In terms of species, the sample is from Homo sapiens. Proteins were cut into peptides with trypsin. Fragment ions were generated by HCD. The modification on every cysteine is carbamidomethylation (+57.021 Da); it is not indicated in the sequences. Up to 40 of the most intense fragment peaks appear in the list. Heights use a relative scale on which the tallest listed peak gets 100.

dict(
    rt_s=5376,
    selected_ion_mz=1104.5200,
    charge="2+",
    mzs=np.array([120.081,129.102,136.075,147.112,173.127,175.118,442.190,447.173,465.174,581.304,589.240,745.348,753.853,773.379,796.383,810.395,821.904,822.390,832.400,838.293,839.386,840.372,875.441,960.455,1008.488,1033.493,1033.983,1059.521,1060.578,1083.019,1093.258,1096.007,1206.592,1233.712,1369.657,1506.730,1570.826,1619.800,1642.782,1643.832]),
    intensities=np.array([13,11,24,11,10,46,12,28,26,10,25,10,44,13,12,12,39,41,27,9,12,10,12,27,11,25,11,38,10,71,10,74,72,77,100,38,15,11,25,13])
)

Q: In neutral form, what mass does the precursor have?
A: Take the m/z, subtract 1.00728, multiply what remains by 2, and you get 2207.025 Da.

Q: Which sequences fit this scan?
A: [Carbamyl]-VTSEELHYFVQNHFTSAR (0.99)

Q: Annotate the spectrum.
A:
1369.657	y11+
1096.007	parent-NH3++
1206.592	y10+
175.118	y1+
753.853	y12++
1506.730	y12+
1059.521	y9+
960.455	y8+
832.400	y7+
589.240	b5+
1033.493	y17++
136.075	immonium Y
120.081	immonium F
839.386	b7+
442.190	b4-H2O+
810.395	y13++
1619.800	y13+
745.348	y12-NH3++
581.304	y5+

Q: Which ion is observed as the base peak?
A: It is y11+ at m/z 1369.657: the last 11 residues (YFVQNHFTSAR), charge 1+.

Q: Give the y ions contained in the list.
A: y1, y5, y7, y8, y9, y10, y11, y12, y13 and y17.

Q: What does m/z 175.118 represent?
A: The ion y1+ gives the peak at m/z 175.118; it corresponds to the last residue (R), charge 1+.

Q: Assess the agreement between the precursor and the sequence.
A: With a calculated m/z of 1104.5271, the error comes to -6.4 ppm.